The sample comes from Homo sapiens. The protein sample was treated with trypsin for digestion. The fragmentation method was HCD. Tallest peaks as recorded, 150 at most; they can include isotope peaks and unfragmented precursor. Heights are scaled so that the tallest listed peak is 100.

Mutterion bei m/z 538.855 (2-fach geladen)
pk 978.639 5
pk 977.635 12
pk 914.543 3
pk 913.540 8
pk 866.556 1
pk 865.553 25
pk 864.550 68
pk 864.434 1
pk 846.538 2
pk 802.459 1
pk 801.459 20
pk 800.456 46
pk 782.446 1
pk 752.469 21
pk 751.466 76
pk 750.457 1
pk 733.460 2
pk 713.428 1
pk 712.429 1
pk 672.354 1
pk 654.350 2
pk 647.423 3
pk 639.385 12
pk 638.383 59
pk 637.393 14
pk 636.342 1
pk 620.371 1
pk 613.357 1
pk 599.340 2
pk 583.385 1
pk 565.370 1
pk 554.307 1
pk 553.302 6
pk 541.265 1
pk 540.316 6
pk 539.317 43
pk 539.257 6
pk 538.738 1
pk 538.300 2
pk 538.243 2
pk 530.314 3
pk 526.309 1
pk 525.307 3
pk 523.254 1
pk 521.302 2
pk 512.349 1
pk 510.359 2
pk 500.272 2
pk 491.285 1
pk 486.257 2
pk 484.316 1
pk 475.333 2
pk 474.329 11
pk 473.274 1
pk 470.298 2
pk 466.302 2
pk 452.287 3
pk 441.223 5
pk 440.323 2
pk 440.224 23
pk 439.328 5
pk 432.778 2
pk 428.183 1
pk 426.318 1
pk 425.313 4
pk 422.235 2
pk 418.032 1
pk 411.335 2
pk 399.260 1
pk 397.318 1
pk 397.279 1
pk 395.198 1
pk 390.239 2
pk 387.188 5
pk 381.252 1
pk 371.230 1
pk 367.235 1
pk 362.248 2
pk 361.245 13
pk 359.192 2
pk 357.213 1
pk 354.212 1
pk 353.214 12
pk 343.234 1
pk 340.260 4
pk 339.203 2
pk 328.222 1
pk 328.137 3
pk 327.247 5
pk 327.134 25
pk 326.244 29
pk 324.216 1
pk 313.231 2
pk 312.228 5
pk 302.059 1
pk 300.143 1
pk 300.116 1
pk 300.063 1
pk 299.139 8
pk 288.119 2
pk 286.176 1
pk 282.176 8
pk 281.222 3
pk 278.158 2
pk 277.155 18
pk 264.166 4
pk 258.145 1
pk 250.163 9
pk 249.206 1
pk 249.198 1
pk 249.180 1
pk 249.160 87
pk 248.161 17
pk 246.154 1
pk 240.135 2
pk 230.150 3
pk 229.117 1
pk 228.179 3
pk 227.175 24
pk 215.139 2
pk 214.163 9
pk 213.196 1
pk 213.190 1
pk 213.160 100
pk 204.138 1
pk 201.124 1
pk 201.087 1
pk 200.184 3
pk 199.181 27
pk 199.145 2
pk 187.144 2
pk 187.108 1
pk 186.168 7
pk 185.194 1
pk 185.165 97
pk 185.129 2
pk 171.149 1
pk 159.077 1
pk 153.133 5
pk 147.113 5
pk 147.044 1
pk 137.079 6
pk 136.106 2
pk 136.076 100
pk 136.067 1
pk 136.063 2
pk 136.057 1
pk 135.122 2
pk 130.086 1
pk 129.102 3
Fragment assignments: y1 = 153.133; y2 = 282.176; y3 = 353.214; y6 = 638.383; y7 = 751.466; y8 = 864.550; y8++ = 432.778; y9 = 977.635; b2 = 213.160; b3 = 326.244; b4 = 439.328; y1-H2O = 135.122; y1-NH3 = 136.106; y2-H2O = 264.166; y4-H2O = 422.235; y5-H2O = 521.302; y6-H2O = 620.371; y7-H2O = 733.460; y7-H2O++ = 367.235; y8-H2O = 846.538; a2 = 185.165; a4 = 411.335; int(SA) = 159.077; int(VV-CO) = 171.149; int(VS) = 187.108; int(VV) = 199.145; int(LI-CO) = 199.181; int(AE) = 201.087; int(LI) = 227.175; int(VSA-H2O) = 240.135; int(VSA) = 258.145; int(VVS) = 286.176; int(SAE) = 288.119; int(LVV) = 312.228; int(LIL) = 340.260; int(VVSA) = 357.213; int(VSAE) = 387.188; int(LVVS) = 399.260; int(ILVV) = 425.313; a2 M+1 = 186.168; int(LI-CO) M+1 = 200.184; b2 M+1 = 214.163; int(LI) M+1 = 228.179; int(LVV) M+1 = 313.231; b3 M+1 = 327.247; y3 M+1 = 354.212; int(ILVV) M+1 = 426.318; y6 M+1 = 639.385; y7 M+1 = 752.469; y8 M+1 = 865.553; y8 M+2 = 866.556; y9 M+1 = 978.639
Likeliest peptide: VLILVVSAEK[Label:13C(6)]
Posterior probability: 0.99
Lower-ranked matches: nothing close
Chemical formula: C44[13C]6H91N11O14 | Calculated monoisotopic mass: 1075.6948 Da | Intensity explained: 53% | Backbone bonds with an ion: 7 of 9 | Observed mass: 1075.695 Da | Order not shown by the fragments: V5-S7